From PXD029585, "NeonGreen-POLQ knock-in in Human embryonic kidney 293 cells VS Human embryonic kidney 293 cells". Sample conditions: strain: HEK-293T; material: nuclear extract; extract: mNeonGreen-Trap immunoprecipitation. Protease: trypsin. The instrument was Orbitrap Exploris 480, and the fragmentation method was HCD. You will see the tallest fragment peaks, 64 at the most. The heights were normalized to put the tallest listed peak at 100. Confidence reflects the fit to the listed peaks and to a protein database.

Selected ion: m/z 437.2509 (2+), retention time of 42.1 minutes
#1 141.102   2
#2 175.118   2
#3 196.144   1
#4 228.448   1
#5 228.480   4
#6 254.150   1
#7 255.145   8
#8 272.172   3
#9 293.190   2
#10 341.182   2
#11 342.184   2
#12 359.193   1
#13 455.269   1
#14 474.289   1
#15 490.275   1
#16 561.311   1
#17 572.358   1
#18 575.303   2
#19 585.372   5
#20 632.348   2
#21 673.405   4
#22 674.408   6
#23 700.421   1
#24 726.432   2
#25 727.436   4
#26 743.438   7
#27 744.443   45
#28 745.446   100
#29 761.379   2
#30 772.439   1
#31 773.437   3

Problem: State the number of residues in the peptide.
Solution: Its length is 8 residues.

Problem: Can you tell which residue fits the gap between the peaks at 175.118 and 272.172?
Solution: The separation is 97.054, consistent with proline (P) at residue mass 97.053.

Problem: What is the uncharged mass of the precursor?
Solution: Evaluating 2 × (m/z − 1.00728) gives 872.487 Da.

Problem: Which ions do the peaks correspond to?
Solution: y2-17 (255.145), y2 (272.172), y6 (632.348), y1 (175.118), y5 (561.311), y4 (490.275)

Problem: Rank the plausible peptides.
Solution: QLAAFAPR [0.99]

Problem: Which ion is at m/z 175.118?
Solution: At m/z 175.118: y1, corresponding to the last residue (R), charge 1+.